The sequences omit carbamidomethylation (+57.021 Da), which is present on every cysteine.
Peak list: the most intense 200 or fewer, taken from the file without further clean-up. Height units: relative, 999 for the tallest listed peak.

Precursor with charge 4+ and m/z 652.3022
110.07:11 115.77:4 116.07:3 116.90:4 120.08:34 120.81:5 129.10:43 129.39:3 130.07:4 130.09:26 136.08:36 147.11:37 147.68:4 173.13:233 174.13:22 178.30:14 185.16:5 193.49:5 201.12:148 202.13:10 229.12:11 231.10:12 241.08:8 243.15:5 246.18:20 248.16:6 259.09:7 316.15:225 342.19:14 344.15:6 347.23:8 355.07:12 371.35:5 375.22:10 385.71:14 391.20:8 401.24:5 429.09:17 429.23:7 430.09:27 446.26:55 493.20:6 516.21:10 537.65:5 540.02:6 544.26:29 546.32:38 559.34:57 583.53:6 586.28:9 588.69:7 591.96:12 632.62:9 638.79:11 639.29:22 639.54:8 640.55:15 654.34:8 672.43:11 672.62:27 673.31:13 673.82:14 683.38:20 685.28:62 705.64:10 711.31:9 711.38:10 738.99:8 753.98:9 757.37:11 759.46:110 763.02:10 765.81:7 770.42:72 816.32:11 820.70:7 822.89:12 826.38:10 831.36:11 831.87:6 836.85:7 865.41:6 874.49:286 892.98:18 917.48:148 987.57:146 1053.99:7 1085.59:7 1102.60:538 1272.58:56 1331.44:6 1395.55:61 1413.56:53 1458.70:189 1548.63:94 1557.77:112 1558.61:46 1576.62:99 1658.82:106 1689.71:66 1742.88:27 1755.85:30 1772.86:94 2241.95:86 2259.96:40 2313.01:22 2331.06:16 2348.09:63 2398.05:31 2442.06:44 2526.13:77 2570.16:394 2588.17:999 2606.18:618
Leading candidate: unassigned
Observed mass: 2605.180 Da

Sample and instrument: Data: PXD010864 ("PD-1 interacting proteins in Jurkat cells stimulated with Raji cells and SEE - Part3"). Sample species: Homo sapiens. The sample: strain: Jurkat T cells with Raji B cells; material: cell lysate; extract: Strep-Tactin affinity purification of PD-1 complexes. enzyme=trypsin. Mass spectrometer used: Orbitrap Fusion Lumos. Multiply charged fragments may be listed at their singly charged m/z, since the data were charge-deconvoluted.